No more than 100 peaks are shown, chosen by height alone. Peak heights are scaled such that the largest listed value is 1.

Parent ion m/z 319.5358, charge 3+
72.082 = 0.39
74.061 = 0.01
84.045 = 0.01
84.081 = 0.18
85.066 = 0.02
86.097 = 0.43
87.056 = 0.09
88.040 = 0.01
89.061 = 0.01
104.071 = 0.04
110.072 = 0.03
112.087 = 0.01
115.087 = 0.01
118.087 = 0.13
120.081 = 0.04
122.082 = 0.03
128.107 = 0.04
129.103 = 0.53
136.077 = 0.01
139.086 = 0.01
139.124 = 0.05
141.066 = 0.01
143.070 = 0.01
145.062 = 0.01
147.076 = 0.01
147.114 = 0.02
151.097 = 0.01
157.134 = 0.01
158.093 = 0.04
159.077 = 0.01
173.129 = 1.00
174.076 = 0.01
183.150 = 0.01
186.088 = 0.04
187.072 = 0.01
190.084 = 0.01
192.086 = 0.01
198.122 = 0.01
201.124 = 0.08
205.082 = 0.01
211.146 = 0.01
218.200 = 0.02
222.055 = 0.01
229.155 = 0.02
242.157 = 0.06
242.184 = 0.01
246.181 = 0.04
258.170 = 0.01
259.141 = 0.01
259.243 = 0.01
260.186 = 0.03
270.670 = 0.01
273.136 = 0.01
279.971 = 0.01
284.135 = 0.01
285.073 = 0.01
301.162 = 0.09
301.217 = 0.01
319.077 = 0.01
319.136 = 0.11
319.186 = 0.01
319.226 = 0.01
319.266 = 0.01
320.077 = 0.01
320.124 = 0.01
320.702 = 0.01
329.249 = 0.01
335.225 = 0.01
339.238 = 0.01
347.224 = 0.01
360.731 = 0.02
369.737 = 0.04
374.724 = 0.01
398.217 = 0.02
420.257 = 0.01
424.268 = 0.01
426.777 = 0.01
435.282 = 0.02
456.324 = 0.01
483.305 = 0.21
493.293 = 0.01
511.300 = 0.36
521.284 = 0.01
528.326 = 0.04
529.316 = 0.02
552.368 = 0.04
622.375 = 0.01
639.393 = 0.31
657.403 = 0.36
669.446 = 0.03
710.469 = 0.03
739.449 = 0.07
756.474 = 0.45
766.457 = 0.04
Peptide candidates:
1) SLSGRPLKV (near certain)
Elemental formula: C42H77N13O12
Theoretical neutral mass: 955.5815 Da
Precursor error: +4.3 ppm
Backbone bonds with an ion: 6 of 8
Species: Homo sapiens
Order taken from the database: G4-R5, P6-L7
Explained peaks:
immonium V 72.08
immonium K-NH3 84.08
immonium L/I 86.10
immonium R-NH3 112.09
y1 118.09
int SG 145.06
a2 173.13
int PL-CO 183.15
b2 201.12
int PL 211.15
y2-NH3 229.16
int LK 242.18
y2 246.18
int SGR 301.16
y6²⁺ 335.23
int PLK 339.24
y7-H2O²⁺ 369.74
int SGRP 398.22
b8²⁺ 420.26
int GRPL 424.27
y8-NH3²⁺ 426.78
y8²⁺ 435.28
y4 456.32
y6 669.45
y7-NH3 739.45
y7 756.47

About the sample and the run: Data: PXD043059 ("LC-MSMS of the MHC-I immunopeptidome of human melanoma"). The origin of the sample is Homo sapiens. Recorded for this sample: extract: MHC class I immunoprecipitated peptides. Protease digestion: not performed. The peptides were measured on orbitrap.